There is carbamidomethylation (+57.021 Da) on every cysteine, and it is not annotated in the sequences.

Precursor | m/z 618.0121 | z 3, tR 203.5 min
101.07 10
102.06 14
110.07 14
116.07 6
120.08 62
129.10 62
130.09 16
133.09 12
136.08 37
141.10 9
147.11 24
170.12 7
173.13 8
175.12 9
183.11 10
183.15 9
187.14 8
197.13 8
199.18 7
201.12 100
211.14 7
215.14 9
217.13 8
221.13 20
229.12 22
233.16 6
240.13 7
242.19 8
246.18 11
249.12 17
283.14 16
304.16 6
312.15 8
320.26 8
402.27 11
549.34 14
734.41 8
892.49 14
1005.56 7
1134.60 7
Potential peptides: {"DLTFLKELGTGQFGVVK": 0.99}
Formula: C86H138N20O25 | Precursor mass error: +0.1 ppm | Protein match: Tyrosine-protein kinase BTK (BTK, Q06187) | Observed mass: 1851.014 Da
Fragment annotation: 101.07 imm. Q, 102.06 imm. E, 120.08 imm. F, 129.10 y1-H2O, 130.09 y1-NH3, 147.11 y1, 173.13 y3(2+), 187.14 internal-LT-CO, 197.13 internal-LT-H2O, 201.12 a2, 215.14 internal-LT, 221.13 internal-TF-CO, 229.12 b2, 242.19 internal-LK, 246.18 y2, 249.12 internal-TF, 304.16 internal-FGV, 312.15 b3-H2O, 402.27 y4, 549.34 y5, 734.41 y7, 892.49 y9, 1005.56 y10

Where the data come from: Sample from Homo sapiens. Conditions of this sample: material: peripheral blood mononuclear cells; treatment: inflammatory stimulation; extract: nuclear proteins; method: Q Exactive LC-MS/MS. The enzyme used for digestion was trypsin. Which fragmentation method? HCD.